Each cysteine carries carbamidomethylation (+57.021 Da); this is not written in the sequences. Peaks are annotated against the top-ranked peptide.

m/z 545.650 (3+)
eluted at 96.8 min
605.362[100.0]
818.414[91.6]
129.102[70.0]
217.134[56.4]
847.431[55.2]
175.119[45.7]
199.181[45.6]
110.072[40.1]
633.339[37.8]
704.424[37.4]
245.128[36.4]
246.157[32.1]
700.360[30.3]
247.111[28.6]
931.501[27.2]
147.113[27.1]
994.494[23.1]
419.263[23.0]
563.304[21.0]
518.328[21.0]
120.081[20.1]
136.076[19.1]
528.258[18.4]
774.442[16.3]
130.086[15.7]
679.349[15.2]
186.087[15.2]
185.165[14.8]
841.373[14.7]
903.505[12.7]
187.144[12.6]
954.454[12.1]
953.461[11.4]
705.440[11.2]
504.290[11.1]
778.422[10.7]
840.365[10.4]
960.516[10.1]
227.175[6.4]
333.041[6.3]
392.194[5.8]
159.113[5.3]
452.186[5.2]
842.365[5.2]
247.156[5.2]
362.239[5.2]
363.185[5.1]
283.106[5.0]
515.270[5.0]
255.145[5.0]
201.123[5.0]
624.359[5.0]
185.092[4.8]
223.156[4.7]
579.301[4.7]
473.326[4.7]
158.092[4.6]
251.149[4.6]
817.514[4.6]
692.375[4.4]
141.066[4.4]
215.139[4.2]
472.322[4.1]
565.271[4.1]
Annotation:
| m/z | ion |
|---|---|
| 120.081 | b2-NH3²⁺ |
| 129.102 | y1-H2O |
| 130.086 | y1-NH3 |
| 147.113 | y1 |
| 362.239 | y3 |
| 419.263 | y4 |
| 504.290 | b4 |
| 518.328 | y5 |
| 605.362 | y6 |
| 633.339 | b5 |
| 704.424 | y7 |
| 817.514 | y8 |
| 818.414 | b7 |
| 903.505 | a8 |
| 931.501 | b8 |
Matches:
1. RVFTEANLVSVGSKK | 0.90
PTMs: none; Intensity explained: 41%; Bond coverage: 9 of 14; Organism: Homo sapiens; Order not fixed by the main ion series: R1-T4, A6-N7, S13-K14

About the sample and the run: The sample analysed here came from Homo sapiens. Experimental condition: strain: HEK293T; material: cells; method: Q Exactive, data-dependent MS/MS. Enzyme used for proteolysis: trypsin. Fragmented using HCD.